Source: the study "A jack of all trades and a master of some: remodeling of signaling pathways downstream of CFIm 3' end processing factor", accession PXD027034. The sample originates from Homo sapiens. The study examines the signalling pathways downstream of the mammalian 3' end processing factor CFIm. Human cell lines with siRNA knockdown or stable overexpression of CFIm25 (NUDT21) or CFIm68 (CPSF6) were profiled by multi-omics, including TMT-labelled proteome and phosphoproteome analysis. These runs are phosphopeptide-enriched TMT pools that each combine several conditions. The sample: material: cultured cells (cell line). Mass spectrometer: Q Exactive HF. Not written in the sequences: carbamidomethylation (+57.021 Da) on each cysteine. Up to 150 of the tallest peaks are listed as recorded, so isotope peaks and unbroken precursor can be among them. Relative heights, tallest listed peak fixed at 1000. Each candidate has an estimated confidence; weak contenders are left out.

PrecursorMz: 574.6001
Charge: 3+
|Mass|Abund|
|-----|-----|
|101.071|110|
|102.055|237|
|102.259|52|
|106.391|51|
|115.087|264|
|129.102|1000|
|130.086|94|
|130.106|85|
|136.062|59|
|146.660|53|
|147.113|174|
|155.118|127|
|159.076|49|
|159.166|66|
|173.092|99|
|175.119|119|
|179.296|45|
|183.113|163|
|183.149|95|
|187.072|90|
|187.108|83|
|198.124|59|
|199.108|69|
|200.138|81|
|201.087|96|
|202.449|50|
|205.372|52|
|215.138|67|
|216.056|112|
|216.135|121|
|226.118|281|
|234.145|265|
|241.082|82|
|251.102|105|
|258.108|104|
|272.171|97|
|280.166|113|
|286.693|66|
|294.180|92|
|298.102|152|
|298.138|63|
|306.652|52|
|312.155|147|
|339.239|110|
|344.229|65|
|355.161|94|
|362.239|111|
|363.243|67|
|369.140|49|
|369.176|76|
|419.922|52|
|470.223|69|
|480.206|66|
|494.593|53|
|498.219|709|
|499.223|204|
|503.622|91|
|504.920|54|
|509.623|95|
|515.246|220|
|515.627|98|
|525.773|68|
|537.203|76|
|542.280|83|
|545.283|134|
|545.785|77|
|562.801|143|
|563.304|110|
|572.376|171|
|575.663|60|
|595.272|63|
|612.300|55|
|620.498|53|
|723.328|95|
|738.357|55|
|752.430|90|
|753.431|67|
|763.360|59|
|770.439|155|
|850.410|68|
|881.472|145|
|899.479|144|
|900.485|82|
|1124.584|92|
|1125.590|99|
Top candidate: unknown
Neutral mass: 1720.778 Da